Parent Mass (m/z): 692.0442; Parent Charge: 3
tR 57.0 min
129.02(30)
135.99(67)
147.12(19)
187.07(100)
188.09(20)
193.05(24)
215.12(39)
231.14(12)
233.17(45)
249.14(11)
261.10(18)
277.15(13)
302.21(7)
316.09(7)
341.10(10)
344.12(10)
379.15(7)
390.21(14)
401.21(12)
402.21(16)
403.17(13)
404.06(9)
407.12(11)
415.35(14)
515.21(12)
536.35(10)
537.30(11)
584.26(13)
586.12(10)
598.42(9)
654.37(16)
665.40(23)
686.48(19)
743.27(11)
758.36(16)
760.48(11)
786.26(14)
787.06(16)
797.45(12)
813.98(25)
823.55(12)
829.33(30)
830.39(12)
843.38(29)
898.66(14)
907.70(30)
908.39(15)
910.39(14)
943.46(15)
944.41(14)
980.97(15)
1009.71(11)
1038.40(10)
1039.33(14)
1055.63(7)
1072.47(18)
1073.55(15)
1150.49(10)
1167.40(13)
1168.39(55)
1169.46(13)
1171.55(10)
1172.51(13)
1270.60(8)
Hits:
1) LFEISDVVVKDPSKDVGAR | 99%
Modified residues: none
Elemental formula: C92H152N24O30
Monoisotopic mass: 2073.1106 Da
Precursor mass error: +0.1 ppm
Share of listed intensity explained: 28%
Cleavages seen: 9 of 18
Precursor neutral mass: 2073.111 Da
Order taken from the database: I4-S5, D6-V7, K10-D11, P12-D15, V16-R19
Matched peaks:
mz,ion
233.17,a(2)
261.10,b(2)
390.21,b(3)
402.21,y(4)
415.35,y(8)++
586.12,y(11)++
743.27,y(14)++
786.26,y(15)++ or b(7)-H2O
829.33,y(8)
830.39,y(8) isotope
843.38,y(16)++
907.70,y(17)++
980.97,y(18)++
1055.63,y(10)-NH3
1072.47,y(10)
1073.55,y(10) isotope
1171.55,y(11)
1270.60,y(12)

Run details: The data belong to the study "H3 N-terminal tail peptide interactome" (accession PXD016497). The biological source of the sample is Xenopus laevis. Experimental condition: material: egg extract; extract: biotinylated H3.3 N-terminal tail peptide pull-down, streptavidin beads. The digest was prepared with trypsin. Run on Orbitrap Fusion, fragmented with HCD. Low-resolution MS/MS; allow 0.5 m/z on fragment masses.